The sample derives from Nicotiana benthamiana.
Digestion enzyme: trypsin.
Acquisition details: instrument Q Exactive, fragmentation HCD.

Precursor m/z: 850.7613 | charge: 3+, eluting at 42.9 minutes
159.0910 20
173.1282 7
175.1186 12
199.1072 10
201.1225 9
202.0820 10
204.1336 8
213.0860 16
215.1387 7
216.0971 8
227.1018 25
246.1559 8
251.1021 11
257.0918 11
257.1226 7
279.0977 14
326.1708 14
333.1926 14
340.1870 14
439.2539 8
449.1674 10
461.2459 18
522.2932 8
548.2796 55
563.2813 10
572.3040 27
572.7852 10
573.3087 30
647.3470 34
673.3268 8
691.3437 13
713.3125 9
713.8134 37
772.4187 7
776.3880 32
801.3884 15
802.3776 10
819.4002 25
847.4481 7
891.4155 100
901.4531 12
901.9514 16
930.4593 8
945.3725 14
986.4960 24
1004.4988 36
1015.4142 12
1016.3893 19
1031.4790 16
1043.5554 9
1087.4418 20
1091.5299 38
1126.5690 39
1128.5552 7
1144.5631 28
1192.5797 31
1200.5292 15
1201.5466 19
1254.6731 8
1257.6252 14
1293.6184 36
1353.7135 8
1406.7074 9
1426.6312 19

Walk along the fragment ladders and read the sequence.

The precursor is at m/z 850.7613, its charge is 3+, and its neutral mass is 2549.262 Da.

y series from the C-terminal end, starting value H2O + H+ (19.018):
y1 175.1186: +156.1008 = R
y2 246.1559: +71.0373 = A
y4 461.2459: +215.0900 = possibly N + T, or Q + S
y5 548.2796: +87.0337 = S
y6 647.3470: +99.0674 = V
y7 776.3880: +129.0410 = E
y8 891.4155: +115.0275 = D
y9 1004.4988: +113.0833 = L/I
y10 1091.5299: +87.0311 = S
y11 1192.5797: +101.0498 = T
y12 1293.6184: +101.0387 = T
y13 1406.7074: +113.0890 = L/I
The last y ion falls 1143.56 short of MH+, which corresponds to a gap, not read here

Here is the b series, read from the N-terminus and starting from a proton (1.007):
b2 201.1225: +200.1152 = possibly L/I + S, or T + V
b(n) 563.2813: +362.1588 = a gap, not read here
b(n) 691.3437: +128.0624 = Q
b(n) 819.4002: +128.0565 = Q
b(n) 1031.4790: +212.0788 = possibly D + P
b(n) 1144.5631: +113.0841 = L/I

Partial sequence: <200.1152><362.1588>QQ<212.0788>LLTTSLDEVS<215.0900>AR. L = Leu or Ile.

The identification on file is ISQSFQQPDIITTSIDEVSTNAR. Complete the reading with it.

The gap of 200.1152 is IS, calculated 200.116.
The gap of 362.1588 is QSF, calculated 362.159.
The gap of 212.0788 is PD, calculated 212.080.
The gap of 215.0900 is TN, calculated 215.091.
Calculated mass 2549.261 Da; observed 2549.262 Da.

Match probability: 0.99
Annotation: 173.1282 a2, 175.1186 y1, 201.1225 b2, 213.0860 int PD, 215.1387 int IT, 216.0971 int SQ, 246.1559 y2, 257.1226 int QQ, 326.1708 int PDI, 439.2539 int PDII, 461.2459 y4, 548.2796 y5, 563.2813 b5, 647.3470 y6, 673.3268 b6-H2O, 691.3437 b6, 776.3880 y7, 801.3884 b7-H2O, 802.3776 b7-NH3, 819.4002 b7, 891.4155 y8, 930.4593 y17++, 986.4960 y9-H2O, 1004.4988 y9, 1031.4790 b9, 1091.5299 y10, 1144.5631 b10, 1192.5797 y11, 1293.6184 y12, 1406.7074 y13